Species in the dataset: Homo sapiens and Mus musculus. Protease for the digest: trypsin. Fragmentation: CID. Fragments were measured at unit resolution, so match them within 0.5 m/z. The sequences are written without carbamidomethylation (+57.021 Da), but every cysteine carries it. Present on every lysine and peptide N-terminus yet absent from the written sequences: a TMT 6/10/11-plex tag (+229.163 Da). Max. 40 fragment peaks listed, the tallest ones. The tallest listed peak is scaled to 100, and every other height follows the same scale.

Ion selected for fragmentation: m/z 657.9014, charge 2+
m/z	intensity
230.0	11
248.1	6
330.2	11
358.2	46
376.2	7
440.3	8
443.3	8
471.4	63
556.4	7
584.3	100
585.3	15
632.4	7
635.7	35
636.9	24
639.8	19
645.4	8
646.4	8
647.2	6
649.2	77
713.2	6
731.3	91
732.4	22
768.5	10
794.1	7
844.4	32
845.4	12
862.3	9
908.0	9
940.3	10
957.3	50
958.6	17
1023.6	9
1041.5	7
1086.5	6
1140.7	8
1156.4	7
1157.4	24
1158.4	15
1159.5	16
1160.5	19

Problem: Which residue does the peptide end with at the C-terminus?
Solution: R, that is, arginine.

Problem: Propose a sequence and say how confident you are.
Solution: QLLPSTATVR
P(correct): 99%
Also possible: none in contention

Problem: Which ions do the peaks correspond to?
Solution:
731.3	y7
844.4	y8
957.3	y9
358.2	b1
471.4	b2
584.3	b3
768.5	b5
1041.5	b8
1140.7	b9
713.2	y7-H2O
1023.6	b8-H2O
330.2	a1
443.3	a2
556.4	a3
940.3	b7 or y9-NH3
649.2	prec-H2O 2+
585.3	b3 isotope
732.4	y7 isotope
845.4	y8 isotope

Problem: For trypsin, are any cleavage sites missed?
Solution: None.

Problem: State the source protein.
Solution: Protein bassoon (BSN, Q9UPA5, Homo sapiens), residues 2179 to 2188 (not unique: other genes encoding it, 1).

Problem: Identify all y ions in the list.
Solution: y7, y8 and y9.

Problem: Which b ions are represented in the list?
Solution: b1, b2, b3, b5, b8 and b9.